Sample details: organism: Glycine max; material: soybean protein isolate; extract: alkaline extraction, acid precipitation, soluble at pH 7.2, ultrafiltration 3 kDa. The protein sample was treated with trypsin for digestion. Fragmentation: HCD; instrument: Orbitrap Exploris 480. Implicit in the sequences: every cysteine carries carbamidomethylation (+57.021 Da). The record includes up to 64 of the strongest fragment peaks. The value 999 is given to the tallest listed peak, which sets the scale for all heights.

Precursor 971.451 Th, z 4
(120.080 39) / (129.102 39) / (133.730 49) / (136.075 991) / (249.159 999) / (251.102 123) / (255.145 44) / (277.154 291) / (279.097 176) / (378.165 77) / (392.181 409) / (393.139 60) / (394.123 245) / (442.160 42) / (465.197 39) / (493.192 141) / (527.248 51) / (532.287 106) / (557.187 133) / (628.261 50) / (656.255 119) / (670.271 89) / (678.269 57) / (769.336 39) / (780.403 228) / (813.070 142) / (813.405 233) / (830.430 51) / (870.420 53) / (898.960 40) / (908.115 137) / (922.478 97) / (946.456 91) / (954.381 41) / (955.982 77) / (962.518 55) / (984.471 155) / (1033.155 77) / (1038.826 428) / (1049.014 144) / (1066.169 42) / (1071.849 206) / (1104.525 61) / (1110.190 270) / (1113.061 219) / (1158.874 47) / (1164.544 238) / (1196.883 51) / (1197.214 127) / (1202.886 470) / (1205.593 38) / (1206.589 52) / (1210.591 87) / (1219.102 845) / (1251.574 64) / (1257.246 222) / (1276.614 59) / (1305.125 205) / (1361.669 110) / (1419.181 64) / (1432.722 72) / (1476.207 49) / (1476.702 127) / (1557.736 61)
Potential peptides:
* IYDYDVYNDLGDPDKGENHARPVLGGNDTFPYPR | 0.99
Modifications: none
Calculated mass: 3881.7921 Da
Bond coverage: 20 of 33
Observed mass: 3881.775 Da
Fragment annotation:
mz,ion
532.287,y4
780.403,y6
1432.722,y13
830.430,y15++
898.960,y16++
955.982,y17++
1049.014,y19++
1113.061,y20++
1219.102,y22++
813.070,y22+++
1276.614,y23++
1305.125,y24++
870.420,y24+++
1361.669,y25++
908.115,y25+++
1419.181,y26++
946.456,y26+++
1476.207,y27++
984.471,y27+++
1557.736,y28++
1038.826,y28+++
1071.849,y29+++
1110.190,y30+++
1164.544,y31+++
1202.886,y32+++
1257.246,y33+++
277.154,b2
392.181,b3
670.271,b5
769.336,b6
255.145,y2-NH3
1210.591,y22-NH3++
249.159,a2
251.102,YD-CO internal
279.097,YD internal
378.165,YDV internal
393.139,YND internal
394.123,DYD internal
442.160,YDY internal
493.192,DYDV internal
527.248,PDKGE internal
557.187,YDYD internal
120.080,F immonium
136.075,Y immonium
813.405,y22+++ M+1
1476.702,y27++ M+1